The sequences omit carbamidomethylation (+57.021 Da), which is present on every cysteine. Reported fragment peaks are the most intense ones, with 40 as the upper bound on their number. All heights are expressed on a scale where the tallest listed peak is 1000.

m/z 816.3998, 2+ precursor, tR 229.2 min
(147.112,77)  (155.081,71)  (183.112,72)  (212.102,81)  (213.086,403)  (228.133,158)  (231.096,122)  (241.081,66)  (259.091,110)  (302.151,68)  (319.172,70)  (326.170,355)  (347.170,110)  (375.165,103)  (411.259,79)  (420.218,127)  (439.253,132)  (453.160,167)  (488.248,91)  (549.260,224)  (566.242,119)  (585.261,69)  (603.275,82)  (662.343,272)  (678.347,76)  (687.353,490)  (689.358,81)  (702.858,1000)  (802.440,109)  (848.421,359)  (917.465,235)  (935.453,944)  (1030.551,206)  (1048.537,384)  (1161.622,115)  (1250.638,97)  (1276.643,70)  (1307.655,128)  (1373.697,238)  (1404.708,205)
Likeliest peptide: EEPDLLSWLETSGR - 0.99
Error: +0.7 ppm
Share of listed intensity explained: 61%
Bond coverage: 10 of 13
Measured neutral mass: 1630.785 Da
Residues whose order the peaks leave open: S12-R14
Fragment matches: 319.172 = y3, 420.218 = y4, 549.260 = y5, 662.343 = y6, 848.421 = y7, 935.453 = y8, 1048.537 = y9, 1161.622 = y10, 1276.643 = y11, 1373.697 = y12, 687.353 = y12(2+), 259.091 = b2, 678.347 = y12-H2O(2+), 241.081 = b2-H2O, 453.160 = b4-H2O, 566.242 = b5-H2O, 231.096 = a2, 213.086 = internal PD, 326.170 = internal PDL, 439.253 = internal PDLL

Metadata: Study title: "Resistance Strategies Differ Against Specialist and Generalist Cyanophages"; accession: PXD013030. Proteolysis: trypsin. Instrument = Q Exactive; fragmentation = HCD.